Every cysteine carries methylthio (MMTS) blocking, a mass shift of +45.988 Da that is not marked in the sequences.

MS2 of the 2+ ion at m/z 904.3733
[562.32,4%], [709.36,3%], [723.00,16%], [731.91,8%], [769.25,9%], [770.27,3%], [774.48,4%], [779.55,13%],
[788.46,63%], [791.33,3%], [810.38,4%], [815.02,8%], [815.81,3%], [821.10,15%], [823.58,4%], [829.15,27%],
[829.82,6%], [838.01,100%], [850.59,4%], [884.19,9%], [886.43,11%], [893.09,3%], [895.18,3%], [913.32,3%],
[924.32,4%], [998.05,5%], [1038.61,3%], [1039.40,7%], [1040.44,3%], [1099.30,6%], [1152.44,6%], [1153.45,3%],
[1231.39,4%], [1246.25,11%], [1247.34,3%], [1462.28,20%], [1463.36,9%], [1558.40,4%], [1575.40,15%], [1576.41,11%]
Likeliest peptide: YICDDLDNTFSELVD - confident, 99%
Formula: C77H114N16O30S2; Monoisotopic mass: 1806.7328 Da; Error: -0.4 ppm; Explained intensity: 31%; Source protein: Tropomyosin (BEMITA_LOCUS3840, A0A9P0A5J6); Taxon: Bemisia tabaci; Precursor neutral mass: 1806.732 Da; Stretches of unproven order: Y1-D5, S11-E12, V14-D15
What each peak is: 562.32 (y5); 709.36 (y6); 769.25 (b6); 770.27 (b6 isotope); 810.38 (y7); 884.19 (b7); 895.18 (p-H2O++); 924.32 (y8); 1039.40 (y9); 1040.44 (y9 isotope); 1099.30 (b9); 1152.44 (y10); 1153.45 (y10 isotope); 1246.25 (b10); 1247.34 (b10 isotope); 1462.28 (b12); 1463.36 (b12 isotope); 1558.40 (b13-NH3); 1575.40 (b13); 1576.41 (b13 isotope)

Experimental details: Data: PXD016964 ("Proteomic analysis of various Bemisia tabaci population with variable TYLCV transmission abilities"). Material from Bemisia tabaci was analysed. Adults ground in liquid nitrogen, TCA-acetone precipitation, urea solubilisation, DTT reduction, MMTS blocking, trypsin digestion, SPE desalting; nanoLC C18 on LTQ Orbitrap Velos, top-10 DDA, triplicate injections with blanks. The sample: material: whole adult insects; medium: cotton seedlings. Digestion was done with trypsin. Source instrument: LTQ Orbitrap Velos. Fragment masses are of low resolution, good to about 0.5 m/z.